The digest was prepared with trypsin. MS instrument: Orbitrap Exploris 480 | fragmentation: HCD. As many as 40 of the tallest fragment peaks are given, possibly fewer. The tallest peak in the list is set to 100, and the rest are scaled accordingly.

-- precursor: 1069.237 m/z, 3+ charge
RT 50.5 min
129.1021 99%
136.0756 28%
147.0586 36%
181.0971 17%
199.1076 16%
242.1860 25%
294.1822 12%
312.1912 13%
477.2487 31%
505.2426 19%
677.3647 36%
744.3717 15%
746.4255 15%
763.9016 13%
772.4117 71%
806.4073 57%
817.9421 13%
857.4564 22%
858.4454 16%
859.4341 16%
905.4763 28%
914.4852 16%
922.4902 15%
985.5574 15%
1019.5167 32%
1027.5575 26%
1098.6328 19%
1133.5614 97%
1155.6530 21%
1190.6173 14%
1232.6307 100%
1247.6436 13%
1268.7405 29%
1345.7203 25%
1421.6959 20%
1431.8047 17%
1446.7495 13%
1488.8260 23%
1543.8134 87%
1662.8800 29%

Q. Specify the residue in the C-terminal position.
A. The residue is lysine (K).

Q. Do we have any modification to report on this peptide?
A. Modified: yes (propionamide on C15).

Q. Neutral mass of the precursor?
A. 3204.689 Da, where the mass equals 3 times (m/z − 1.00728).

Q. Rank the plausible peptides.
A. IKPPYFPAAIGLYGC(pam)PTIVNNVESLCQVK [high, 90%]

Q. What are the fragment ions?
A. 477.2487: y4; 677.3647: y6; 806.4073: y7; 905.4763: y8; 1019.5167: y9; 1133.5614: y10; 1232.6307: y11; 1345.7203: y12; 1446.7495: y13; 1543.8134: y14; 772.4117: y14++; 859.4341: y15++; 242.1860: b2; 746.4255: b6; 985.5574: b9; 1098.6328: b10; 1155.6530: b11; 1268.7405: b12; 1431.8047: b13; 1488.8260: b14; 1662.8800: b15; 129.1021: y1-H2O; 763.9016: y14-NH3++; 181.0971: PT-H2O internal; 199.1076: PT internal; 294.1822: PTI-H2O internal; 312.1912: PTI internal; 505.2426: PPYF internal; 136.0756: immonium Y

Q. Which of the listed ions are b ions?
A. b2, b6, b9, b10, b11, b12, b13, b14 and b15.